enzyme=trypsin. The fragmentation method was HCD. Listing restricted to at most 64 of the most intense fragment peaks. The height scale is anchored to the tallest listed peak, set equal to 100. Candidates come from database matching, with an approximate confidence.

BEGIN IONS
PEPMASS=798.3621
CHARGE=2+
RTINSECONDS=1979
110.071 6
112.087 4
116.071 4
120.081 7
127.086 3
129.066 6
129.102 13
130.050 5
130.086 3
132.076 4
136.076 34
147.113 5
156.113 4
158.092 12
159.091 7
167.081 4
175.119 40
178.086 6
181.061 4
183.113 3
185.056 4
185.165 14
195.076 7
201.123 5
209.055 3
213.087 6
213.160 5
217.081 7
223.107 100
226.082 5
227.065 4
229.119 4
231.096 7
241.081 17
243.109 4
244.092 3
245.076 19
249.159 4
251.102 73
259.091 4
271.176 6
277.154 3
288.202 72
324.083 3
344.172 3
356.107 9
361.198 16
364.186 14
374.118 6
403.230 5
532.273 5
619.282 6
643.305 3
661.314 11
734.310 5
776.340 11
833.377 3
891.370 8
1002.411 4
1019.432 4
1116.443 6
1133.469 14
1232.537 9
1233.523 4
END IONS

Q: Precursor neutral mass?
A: Applying (m/z − 1.00728) × 2 yields 1594.710 Da.

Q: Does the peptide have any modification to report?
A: No, there is none to report.

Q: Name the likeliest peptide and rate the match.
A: SYLVNQDDEEDLR
Certainty: confident, 99%

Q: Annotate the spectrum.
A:
112.087  immonium R-NH3
136.076  immonium Y
158.092  y1-NH3
175.119  y1
185.165  LV-CO internal
201.123  DL-CO internal
213.160  LV internal
217.081  DE-CO internal
223.107  a2
227.065  DE-H2O internal
229.119  DL internal
231.096  EE-CO internal
241.081  EE-H2O internal
243.109  NQ internal
244.092  QD internal
245.076  DE internal
249.159  YL-CO internal
251.102  b2
259.091  EE internal
271.176  y2-NH3
277.154  YL internal
288.202  y2
356.107  DEE-H2O internal
364.186  b3
374.118  DEE internal
403.230  y3
532.273  y4
643.305  y5-H2O
661.314  y5
776.340  y6
891.370  y7
1019.432  y8
1116.443  y9-NH3
1133.469  y9
1232.537  y10